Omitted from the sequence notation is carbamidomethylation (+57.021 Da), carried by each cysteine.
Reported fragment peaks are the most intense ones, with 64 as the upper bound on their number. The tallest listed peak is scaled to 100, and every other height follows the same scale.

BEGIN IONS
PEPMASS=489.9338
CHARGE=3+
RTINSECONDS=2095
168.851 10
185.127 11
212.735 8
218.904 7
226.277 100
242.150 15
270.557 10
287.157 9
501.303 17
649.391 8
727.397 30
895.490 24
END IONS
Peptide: LAAGLM[Oxidation]PAPEPEKK (90%)
PTMs: oxidation on M6
Elemental formula: C65H110N16O20S
Calculated mass: 1466.7803 Da
Backbone bonds with an ion: 4 of 13
Protein match: PB1 domain-containing protein (CHLRE_10g430501v5, A0A2K3D9U2)
Protein's organism: Chlamydomonas reinhardtii
Interpreted peaks: 727.397 [y6], 895.490 [y8], 501.303 [y4], 242.150 [y4-H2O^2+], 185.127 [b2]

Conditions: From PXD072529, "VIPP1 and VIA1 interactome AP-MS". The study's record names Synechocystis sp. PCC 6803 and Chlamydomonas reinhardtii. Sample details: extract: co-immunoprecipitation eluate, in-gel trypsin digest. Enzymatic digestion was performed using trypsin. Precursor fragmentation: HCD.